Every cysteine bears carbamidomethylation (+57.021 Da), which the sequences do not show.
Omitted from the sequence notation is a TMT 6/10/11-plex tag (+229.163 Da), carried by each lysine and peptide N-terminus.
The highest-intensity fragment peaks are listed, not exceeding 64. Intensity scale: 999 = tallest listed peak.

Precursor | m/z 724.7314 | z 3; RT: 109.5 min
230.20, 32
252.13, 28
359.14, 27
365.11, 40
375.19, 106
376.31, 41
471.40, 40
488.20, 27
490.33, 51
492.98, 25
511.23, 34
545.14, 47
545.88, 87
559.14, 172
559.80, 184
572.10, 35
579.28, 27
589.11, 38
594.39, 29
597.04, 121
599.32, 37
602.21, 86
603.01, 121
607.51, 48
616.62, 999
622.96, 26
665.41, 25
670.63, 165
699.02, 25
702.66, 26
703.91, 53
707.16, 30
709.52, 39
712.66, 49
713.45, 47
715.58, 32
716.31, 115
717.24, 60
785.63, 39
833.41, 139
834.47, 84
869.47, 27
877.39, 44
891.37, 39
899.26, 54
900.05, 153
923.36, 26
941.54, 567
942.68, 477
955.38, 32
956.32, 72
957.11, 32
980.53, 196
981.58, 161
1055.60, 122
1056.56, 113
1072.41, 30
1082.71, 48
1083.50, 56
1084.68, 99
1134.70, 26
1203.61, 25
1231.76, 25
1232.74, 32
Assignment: IQQAYFHNPQLLDLSR [99%]
Elemental formula: C96[13C]4H155N26[15N]O27; Calculated monoisotopic mass: 2171.1690 Da; Error: +1.5 ppm; Cleavages seen: 9 of 15; From protein: Substrate of the Dot/Icm secretion system (PAPYR_10111, A0ABQ8U6Q5); Protein positions: 430-445; Taxon: Paratrimastix pyriformis
Fragment matches: [(375.19, "y3"), (490.33, "y4"), (559.80, "b7++"), (597.04, "y10++"), (599.32, "b3"), (616.62, "b8++"), (670.63, "y11++"), (716.31, "y6"), (717.24, "y6 13C"), (785.63, "b11++"), (833.41, "b5"), (834.47, "b5 13C"), (941.54, "y8"), (980.53, "b6"), (1055.60, "y9"), (1231.76, "b8")]

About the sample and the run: The analysed material came from Paratrimastix pyriformis. Digestion was done with trypsin. Tandem mass spectra were obtained on Orbitrap Fusion by means of CID fragmentation. Fragment m/z values are accurate only to about 0.5.